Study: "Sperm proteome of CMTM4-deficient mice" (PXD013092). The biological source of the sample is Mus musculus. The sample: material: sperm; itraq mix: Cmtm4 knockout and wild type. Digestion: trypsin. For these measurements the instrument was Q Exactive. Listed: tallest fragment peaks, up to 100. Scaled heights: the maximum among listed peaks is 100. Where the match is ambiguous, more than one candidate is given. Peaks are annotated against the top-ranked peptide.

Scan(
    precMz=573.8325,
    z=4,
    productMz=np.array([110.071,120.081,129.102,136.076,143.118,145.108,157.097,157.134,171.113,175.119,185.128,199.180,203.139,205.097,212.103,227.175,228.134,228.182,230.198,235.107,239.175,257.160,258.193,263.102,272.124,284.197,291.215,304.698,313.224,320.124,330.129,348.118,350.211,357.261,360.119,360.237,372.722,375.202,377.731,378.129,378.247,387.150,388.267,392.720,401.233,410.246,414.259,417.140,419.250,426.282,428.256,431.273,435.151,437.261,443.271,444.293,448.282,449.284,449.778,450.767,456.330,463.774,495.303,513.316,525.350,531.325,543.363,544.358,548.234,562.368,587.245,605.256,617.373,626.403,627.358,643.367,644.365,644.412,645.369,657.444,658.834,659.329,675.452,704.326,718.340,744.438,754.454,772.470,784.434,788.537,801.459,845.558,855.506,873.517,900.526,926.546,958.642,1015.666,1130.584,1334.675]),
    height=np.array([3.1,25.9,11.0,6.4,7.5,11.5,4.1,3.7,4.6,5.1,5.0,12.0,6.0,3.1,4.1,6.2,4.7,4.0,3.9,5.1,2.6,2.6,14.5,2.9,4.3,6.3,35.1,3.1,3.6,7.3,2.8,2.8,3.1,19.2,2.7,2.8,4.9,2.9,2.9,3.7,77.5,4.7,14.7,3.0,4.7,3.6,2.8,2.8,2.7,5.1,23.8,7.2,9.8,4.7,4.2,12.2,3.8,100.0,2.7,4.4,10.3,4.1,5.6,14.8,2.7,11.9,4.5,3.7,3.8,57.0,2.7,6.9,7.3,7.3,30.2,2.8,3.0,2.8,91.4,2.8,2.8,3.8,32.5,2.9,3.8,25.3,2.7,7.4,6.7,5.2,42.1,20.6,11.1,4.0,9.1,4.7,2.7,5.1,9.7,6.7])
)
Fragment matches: 120.081 = imm F; 129.102 = internal-VG-28; 143.118 = internal-GL-28; 145.108 = intact tag; 157.097 = internal-VG; 157.134 = internal-LA-28; 171.113 = internal-GL; 185.128 = internal-LA; 199.180 = internal-IL-28; 205.097 = internal-FG; 227.175 = internal-IL; 228.134 = internal-GLG; 230.198 = a1; 235.107 = internal-DF-28; 258.193 = b1; 263.102 = internal-DF; 272.124 = internal-GVD; 284.197 = internal-LGI; 291.215 = y1; 320.124 = internal-DFG; 330.129 = internal-VDD; 357.261 = b2; 360.237 = y2-18; 375.202 = internal-FGLG; 378.129 = internal-DDF; 378.247 = y2; 387.150 = internal-GVDD; 426.282 = b3-18; 431.273 = y3-18; 435.151 = internal-DDFG; 444.293 = b3; 449.284 = y3; 513.316 = b4-18; 531.325 = b4; 544.358 = y4-18; 562.368 = y4; 617.373 = a5; 627.358 = b5-18; 645.369 = b5; 657.444 = y5-18; 675.452 = y5; 744.438 = b6; 784.434 = b7-17; 788.537 = y6; 801.459 = b7; 845.558 = y7; 900.526 = b8; 958.642 = y8; 1015.666 = y9; 1130.584 = b10; 1334.675 = b12
Putative peptide: (+144.10)-IVSSNVGVDDFGLGILLASK(+144.10)
Match confidence: very strong, 99%
Mods: an iTRAQ 4-plex tag on the N-terminus and an iTRAQ 4-plex tag on K20; Formula: C98[13C]6H174N24[15N]2O31; Monoisotopic mass: 2291.2980 Da; Precursor mass error: +1.2 ppm; Explained intensity: 78%; Cleavages seen: 18 of 19; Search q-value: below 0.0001; Observed mass: 2291.301 Da